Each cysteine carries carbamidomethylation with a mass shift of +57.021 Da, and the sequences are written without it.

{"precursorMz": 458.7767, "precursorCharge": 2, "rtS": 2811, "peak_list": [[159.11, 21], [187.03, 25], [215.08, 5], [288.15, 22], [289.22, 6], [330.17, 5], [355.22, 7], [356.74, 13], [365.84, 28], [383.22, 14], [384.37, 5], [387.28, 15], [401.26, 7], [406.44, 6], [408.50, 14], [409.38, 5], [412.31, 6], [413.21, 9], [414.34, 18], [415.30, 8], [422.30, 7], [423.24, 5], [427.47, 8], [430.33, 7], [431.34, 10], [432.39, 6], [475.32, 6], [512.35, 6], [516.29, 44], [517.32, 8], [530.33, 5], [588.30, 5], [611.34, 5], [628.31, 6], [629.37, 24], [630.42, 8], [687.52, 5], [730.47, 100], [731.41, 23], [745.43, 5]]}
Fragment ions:
| m/z | ion |
|---|---|
| 159.11 | a2 |
| 187.03 | b2 |
| 288.15 | y2 or b3 |
| 356.74 | y6-H2O 2+ |
| 365.84 | y6 2+ |
| 383.22 | b4-H2O |
| 384.37 | b4-H2O iso1 |
| 387.28 | y3 |
| 401.26 | b4 |
| 512.35 | b5-H2O |
| 516.29 | y4 |
| 517.32 | y4 iso1 |
| 530.33 | b5 |
| 629.37 | y5 or b6 |
| 730.47 | y6 |
| 731.41 | y6 iso1 |
Call: SVTLEVLR (0.99)
Elemental formula: C40H73N11O13
Calculated monoisotopic mass: 915.5389 Da
Mass error: -0.1 ppm
Backbone bonds with an ion: 3 of 7
Protein match: Peptidyl-prolyl cis-trans isomerase (TCDM_02310, V5DMY6)
Precursor neutral mass: 915.539 Da

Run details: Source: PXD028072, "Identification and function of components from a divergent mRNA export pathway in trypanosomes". This sample is of Trypanosoma cruzi Dm28c origin. Conditions of this sample: strain: Dm28c; genotype: wild type. The proteins had been digested by trypsin. Recorded on LTQ Orbitrap XL ETD. Low-resolution MS/MS; allow 0.5 m/z on fragment masses.